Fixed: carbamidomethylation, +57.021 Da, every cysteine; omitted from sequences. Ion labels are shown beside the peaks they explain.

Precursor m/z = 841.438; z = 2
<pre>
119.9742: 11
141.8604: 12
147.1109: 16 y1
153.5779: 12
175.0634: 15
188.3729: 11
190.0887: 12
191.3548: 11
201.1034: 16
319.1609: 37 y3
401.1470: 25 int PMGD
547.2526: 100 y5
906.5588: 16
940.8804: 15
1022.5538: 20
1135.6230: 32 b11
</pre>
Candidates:
1. KGPDGHLVFALPMGDK	0.90
PTMs: none | Share of listed intensity explained: 58% | Cleavages seen: 3 of 15 | Species: Nitrospira moscoviensis | Residues the ladder does not order: K1-L11, P12-M13, G14-D15

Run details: Taxonomy: Nitrospira moscoviensis. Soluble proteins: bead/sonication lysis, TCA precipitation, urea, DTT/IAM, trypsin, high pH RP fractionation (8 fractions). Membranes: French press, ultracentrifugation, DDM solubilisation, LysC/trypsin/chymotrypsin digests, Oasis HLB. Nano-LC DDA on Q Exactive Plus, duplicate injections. Sample details: run type: fraction series; strain: M-1; genome: NZ_CP011801.1; material: cells; medium: NOB mineral salts medium with nitrite; setting: membrane bioreactor, steady state; extract: soluble protein fraction, high pH reversed-phase fractionated; fraction: high pH fraction 8. Cleaved with trypsin.